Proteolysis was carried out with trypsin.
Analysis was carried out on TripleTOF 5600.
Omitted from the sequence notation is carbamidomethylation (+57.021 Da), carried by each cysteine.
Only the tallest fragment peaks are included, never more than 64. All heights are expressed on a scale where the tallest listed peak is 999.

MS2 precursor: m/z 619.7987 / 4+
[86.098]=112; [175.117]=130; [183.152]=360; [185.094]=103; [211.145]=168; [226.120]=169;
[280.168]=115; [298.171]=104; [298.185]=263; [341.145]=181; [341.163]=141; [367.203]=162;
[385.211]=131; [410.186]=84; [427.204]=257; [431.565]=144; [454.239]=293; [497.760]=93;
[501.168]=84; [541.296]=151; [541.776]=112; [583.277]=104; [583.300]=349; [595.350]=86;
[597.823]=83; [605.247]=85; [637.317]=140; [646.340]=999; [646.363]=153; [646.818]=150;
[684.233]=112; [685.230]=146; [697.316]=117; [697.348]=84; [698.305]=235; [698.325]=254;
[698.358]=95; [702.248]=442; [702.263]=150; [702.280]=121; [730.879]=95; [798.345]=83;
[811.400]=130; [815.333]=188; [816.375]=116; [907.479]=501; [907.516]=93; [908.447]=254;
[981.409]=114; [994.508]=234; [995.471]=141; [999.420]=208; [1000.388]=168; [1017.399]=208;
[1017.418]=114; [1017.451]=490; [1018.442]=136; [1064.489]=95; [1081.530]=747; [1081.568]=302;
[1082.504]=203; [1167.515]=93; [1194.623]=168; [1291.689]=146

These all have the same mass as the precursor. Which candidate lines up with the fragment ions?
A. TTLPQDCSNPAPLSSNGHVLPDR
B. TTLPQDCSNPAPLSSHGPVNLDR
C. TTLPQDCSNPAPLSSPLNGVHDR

C fits best. How many b and y ions match? 12 for A, 12 for B and 15 for C.

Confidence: very high
Annotated peaks: y12 2+ (646.340) | y10 (1081.530) | y8 (907.479) | internal PQDCSN (702.248) | y5 (583.300) | y8 2+ (454.239) | y3 (427.204) | y9 (994.508) | b9-H2O (999.420) | internal PQD (341.145) | internal PQ (226.120) | y11 (1194.623) | internal LP (211.145) | b9-NH3 (1000.388) | b5 (541.296) | y12 (1291.689) | internal PLSS (385.211) | y1 (175.117) | b9 (1017.418) | immonium L/I (86.098) | b3-H2O (298.171) | b2-H2O (185.094) | y9 2+ (497.760) | b11-H2O (1167.515) | y3-NH3 (410.186) | y6 (697.348) | y11 2+ (597.823) | b7-H2O (798.345)